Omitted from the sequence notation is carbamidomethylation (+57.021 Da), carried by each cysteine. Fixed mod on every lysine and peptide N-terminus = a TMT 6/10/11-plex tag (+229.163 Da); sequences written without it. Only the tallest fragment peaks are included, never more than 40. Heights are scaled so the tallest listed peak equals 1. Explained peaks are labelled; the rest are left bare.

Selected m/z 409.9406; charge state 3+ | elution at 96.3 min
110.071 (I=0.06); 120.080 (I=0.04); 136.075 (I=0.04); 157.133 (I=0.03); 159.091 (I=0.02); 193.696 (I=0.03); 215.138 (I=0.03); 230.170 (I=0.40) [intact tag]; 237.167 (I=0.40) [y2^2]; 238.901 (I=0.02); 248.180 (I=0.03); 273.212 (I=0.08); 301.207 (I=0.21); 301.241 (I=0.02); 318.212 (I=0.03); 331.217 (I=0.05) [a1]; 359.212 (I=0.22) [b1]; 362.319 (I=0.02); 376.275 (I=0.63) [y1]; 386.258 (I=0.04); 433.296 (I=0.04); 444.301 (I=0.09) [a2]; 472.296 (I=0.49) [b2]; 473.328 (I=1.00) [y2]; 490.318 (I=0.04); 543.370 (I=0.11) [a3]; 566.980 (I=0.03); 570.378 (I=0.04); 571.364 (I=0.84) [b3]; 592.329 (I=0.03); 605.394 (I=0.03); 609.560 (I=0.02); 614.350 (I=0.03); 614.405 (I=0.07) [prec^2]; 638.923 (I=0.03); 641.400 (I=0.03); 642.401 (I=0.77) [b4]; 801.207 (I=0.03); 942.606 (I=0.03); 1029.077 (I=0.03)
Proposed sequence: ELVALPK (prob. 95%)
Theoretical neutral mass: 1226.8004 Da | Mass error: -0.4 ppm | Intensity explained: 82% | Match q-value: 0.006 | Source protein: Leucine rich repeat containing 59 (LRRC59, A0ABI8ADK7) | Residues: 34-40 | Measured neutral mass: 1226.800 Da | Order not fixed by the main ion series: none

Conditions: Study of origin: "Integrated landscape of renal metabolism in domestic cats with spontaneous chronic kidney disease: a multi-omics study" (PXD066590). This one is from Felis catus. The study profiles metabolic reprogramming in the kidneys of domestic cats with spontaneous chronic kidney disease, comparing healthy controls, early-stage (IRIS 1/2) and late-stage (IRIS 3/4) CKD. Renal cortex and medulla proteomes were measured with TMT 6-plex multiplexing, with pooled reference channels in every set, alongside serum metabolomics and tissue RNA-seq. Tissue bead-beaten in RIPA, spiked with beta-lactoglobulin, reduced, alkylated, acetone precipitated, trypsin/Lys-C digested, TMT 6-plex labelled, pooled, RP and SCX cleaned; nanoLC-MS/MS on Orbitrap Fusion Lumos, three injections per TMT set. Enzyme used for proteolysis: trypsin. Data acquired on Orbitrap Fusion Lumos.